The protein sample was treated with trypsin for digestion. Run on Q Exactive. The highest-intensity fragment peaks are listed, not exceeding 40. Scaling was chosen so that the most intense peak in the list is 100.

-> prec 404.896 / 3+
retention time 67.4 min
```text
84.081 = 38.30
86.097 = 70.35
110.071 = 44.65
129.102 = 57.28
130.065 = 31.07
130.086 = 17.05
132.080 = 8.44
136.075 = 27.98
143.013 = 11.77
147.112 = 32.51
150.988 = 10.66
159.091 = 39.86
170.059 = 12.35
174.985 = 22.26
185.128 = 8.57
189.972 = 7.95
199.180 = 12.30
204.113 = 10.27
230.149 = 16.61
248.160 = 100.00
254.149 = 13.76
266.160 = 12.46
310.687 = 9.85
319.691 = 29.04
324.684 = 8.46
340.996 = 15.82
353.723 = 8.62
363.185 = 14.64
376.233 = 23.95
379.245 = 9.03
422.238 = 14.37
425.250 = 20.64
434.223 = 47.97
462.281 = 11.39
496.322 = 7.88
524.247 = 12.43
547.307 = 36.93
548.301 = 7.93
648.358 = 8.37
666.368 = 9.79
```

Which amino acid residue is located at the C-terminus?
Residue: lysine (K).

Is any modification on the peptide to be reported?
No reportable modification.

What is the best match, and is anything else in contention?
HKLTWLADTK - very high

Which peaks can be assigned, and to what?
Imm-K-NH3 at 84.081 | Imm-L/I at 86.097 | Imm-H at 110.071 | y1-H2O at 129.102 | y1-NH3 at 130.086 | y1 at 147.112 | Imm-W at 159.091 | int. LA at 185.128 | y2-H2O at 230.149 | y2 at 248.160 | b2 at 266.160 | b5-H2O++ at 324.684 | y3 at 363.185 | b3 at 379.245 | y4 at 434.223 | b4-H2O at 462.281 | y5 at 547.307 | b5-H2O at 648.358 | b5 at 666.368

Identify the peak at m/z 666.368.
m/z 666.368 is labelled b5, which refers to the first 5 residues (HKLTW), charge 1+.

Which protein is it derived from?
Glutamate--tRNA ligase, cytoplasmic (GUS1, P46655), residues 607 to 616.

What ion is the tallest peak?
The annotation at m/z 248.160 is y2, which stands for the last 2 residues (TK), charge 1+.

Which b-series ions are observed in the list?
b2, b3 and b5.